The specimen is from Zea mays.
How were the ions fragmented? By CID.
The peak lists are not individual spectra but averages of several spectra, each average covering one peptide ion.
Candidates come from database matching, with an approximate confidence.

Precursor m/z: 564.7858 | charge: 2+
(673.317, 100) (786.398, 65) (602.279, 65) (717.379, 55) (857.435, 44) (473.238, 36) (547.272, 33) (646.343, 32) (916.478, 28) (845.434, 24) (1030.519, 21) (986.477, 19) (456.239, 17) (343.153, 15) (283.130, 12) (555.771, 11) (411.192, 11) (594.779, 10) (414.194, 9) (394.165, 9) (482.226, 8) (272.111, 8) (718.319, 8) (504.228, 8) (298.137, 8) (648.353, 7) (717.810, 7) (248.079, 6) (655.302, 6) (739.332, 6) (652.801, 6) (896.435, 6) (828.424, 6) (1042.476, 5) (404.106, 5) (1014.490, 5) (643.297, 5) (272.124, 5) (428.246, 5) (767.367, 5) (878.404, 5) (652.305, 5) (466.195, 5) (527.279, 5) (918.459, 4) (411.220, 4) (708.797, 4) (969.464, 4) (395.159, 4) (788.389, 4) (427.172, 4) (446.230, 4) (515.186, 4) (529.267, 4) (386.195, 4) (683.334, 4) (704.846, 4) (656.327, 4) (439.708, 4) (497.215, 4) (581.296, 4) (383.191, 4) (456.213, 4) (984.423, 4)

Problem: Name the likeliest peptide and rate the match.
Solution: AAEALAEGGPSR (0.99)

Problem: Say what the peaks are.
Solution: b3 = 272.124 | b4 = 343.153 | a5 = 428.246 | y5-NH3 = 456.213 | b5 = 456.239 | y5 = 473.238 | b6 = 527.279 | y11²⁺ = 529.267 | precursor-H2O²⁺ = 555.771 | y6 = 602.279 | y7-H2O = 655.302 | b7 = 656.327 | y7 = 673.317 | y8 = 786.398 | y9 = 857.435 | y10-NH3 = 969.464 | y10 = 986.477

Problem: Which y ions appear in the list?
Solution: y5, y6, y7, y8, y9, y10 and y11.

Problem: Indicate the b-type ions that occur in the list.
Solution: b3, b4, b5, b6 and b7.